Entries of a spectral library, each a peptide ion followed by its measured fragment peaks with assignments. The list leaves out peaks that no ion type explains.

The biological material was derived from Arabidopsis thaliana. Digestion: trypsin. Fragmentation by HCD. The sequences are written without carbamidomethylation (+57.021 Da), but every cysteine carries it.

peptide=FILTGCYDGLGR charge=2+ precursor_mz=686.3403
[120.081, 490] (immonium F), [133.043, 40] (immonium C(cam)), [136.076, 49] (immonium Y), [158.093, 19] (y1-NH3), [171.113, 37] (int(GL)),
[175.119, 89] (y1), [187.144, 96] (int(LT-CO)), [199.179, 33] (int(IL-CO)), [215.139, 81] (int(LT)), [218.059, 35] (int(GC)),
[227.176, 36] (int(IL)), [232.140, 50] (y2), [233.165, 1000] (a2), [261.160, 432] (b2), [319.104, 33] (int(TGC)),
[374.242, 29] (b3), [402.247, 574] (y4), [517.275, 84] (y5), [680.337, 193] (y6), [840.365, 143] (y7),
[897.388, 709] (y8), [980.431, 28] (y9-H2O), [998.435, 934] (y9), [1093.513, 87] (y10-H2O), [1111.518, 794] (y10)
Estimated confidence: firm, 99%